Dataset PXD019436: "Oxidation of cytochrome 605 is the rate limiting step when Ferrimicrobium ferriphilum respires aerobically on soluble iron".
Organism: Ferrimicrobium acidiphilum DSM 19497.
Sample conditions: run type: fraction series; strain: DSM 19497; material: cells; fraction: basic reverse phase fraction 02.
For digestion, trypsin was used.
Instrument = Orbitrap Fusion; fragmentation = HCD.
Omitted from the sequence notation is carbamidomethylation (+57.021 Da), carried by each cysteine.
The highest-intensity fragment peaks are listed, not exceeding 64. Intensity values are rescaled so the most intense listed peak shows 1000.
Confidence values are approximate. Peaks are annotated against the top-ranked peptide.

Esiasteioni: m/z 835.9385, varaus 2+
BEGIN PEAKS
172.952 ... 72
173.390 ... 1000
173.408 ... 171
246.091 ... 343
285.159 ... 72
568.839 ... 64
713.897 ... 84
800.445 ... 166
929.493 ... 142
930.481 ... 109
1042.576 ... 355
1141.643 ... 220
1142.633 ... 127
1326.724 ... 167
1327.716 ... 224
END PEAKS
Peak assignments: 800.445 y8, 929.493 y9, 1042.576 y10, 1141.643 y11, 1326.724 y13, 246.091 b2, 285.159 internal-VGQ, 1327.716 y13 isotope
Putative IDs:
#1 MNVGQVLEGHLGFAAK | probable
Modifications: none; Share of listed intensity explained: 51%; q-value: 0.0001; Protein match: DNA-directed RNA polymerase subunit beta (rpoB, A0A0D8FWV3); Measured neutral mass: 1669.862 Da; Order not shown by the fragments: M1-N2, G4-Q5, G9-K16